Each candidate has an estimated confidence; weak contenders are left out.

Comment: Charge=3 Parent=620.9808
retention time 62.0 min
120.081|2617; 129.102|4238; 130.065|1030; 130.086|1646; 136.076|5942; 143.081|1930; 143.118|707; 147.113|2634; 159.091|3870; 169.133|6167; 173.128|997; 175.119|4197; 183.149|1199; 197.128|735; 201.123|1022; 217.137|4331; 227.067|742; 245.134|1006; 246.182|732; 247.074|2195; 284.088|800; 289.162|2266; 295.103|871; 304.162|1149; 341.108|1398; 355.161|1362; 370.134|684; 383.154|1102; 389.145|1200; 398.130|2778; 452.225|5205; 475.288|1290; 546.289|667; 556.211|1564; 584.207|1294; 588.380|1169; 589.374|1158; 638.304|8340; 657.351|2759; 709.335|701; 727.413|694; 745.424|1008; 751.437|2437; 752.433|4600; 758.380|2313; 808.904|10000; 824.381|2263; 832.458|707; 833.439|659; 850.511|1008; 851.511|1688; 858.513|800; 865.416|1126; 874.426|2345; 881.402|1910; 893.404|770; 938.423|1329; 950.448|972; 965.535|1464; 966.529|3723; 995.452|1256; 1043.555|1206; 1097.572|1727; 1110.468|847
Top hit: LMTSDNRPLTWIEER (99%)
PTMs: none
Calculated monoisotopic mass: 1859.9200 Da
Cleavages seen: 8 of 14
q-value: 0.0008
Protein: Biliverdin reductase A (blvra, A0A8P4KFS8)
Residues: 199-213
Species: Dicentrarchus labrax
Neutral mass: 1859.921 Da
Order not fixed by the main ion series: S4-D5, N6-R7, P8-W11, I12-E13
Fragment assignments:
175.119	y1 +R
304.162	y2 +E
546.289	y4 +IE
1043.555	y8
657.351	y10++ +NR
758.380	y12++ +SD
808.904	y13++ +T
874.426	y14++ +M
245.134	b2 +LM
865.416	y14-H2O++
217.137	a2
159.091	Imm-W
Likely also present: EDGGGWWYNR/2 at m/z 620.26, with y2 289.162, y3 452.225, y4 638.304, y5 824.381, y6 881.402, y7 938.423, y8 995.452

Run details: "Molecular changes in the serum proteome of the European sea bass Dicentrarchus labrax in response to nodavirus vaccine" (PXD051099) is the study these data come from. Source organism: Dicentrarchus labrax. Recorded for this sample: material: blood serum. enzyme=trypsin. Acquired on Orbitrap Exploris 480.